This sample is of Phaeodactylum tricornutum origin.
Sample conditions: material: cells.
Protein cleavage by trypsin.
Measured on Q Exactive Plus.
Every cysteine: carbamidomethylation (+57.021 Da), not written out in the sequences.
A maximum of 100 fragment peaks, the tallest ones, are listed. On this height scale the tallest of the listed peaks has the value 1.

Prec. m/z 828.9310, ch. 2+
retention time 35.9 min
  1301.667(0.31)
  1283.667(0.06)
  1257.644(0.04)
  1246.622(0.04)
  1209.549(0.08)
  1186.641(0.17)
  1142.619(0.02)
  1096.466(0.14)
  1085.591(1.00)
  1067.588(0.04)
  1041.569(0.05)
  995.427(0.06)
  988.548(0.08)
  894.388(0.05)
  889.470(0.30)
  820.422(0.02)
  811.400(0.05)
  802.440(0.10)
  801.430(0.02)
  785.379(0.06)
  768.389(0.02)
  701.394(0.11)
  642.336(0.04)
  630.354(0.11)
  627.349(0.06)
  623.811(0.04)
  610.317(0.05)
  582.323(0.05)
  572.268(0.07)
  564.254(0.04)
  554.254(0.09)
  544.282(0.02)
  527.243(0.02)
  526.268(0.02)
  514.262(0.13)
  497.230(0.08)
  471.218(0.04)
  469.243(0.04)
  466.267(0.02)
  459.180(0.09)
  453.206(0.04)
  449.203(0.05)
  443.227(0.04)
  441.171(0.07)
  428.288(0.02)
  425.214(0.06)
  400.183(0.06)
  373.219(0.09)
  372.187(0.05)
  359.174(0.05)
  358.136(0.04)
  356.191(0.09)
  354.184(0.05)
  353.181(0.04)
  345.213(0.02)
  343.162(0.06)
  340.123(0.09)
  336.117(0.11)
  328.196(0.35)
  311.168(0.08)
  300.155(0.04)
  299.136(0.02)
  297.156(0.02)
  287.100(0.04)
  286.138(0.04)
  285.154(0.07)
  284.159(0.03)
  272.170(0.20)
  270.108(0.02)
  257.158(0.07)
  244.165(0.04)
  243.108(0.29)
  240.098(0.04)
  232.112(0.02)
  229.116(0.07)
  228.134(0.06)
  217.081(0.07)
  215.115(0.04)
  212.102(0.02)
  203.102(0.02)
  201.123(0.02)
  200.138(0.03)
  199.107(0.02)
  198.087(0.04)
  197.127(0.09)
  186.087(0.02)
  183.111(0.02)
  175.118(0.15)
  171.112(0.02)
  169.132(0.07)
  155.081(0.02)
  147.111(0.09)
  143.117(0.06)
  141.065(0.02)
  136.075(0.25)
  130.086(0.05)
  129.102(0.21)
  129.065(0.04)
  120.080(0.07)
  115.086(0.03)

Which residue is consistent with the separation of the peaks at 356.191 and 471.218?
Gap: 115.027 | Match: aspartate (D) | Residue mass: 115.027

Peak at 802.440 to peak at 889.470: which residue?
Observed 87.030, residue mass 87.032, matched to serine (S).

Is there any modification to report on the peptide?
No, nothing to report.

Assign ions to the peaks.
ion	m/z
y1	175.118
y2	272.170
y3	373.219
y6	630.354
y7	701.394
y8	802.440
y9	889.470
y10	988.548
y11	1085.591
y12	1186.641
y13	1301.667
b2	129.065
b3	186.087
b4	243.108
b5	356.191
b6	471.218
b7	572.268
b9	768.389
y11-H2O	1067.588
y13-H2O	1283.667
y13-H2O^2	642.336
b6-H2O	453.206
b7-H2O	554.254
a4	215.115
a5	328.196
a6	443.227
p-NH3^2	820.422
int. GI-CO	143.117
int. PV-CO	169.132
int. GI	171.112
int. TV-H2O	183.111
int. PV	197.127
int. TP	199.107
int. TV	201.123
int. DT	217.081
int. GGI	228.134
int. ID	229.116
int. PVS	284.159
int. GGGI	285.154
int. GID	286.138
int. GGID	343.162

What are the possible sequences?
1) AGGGIDTPVSTAGTVTPR, 0.99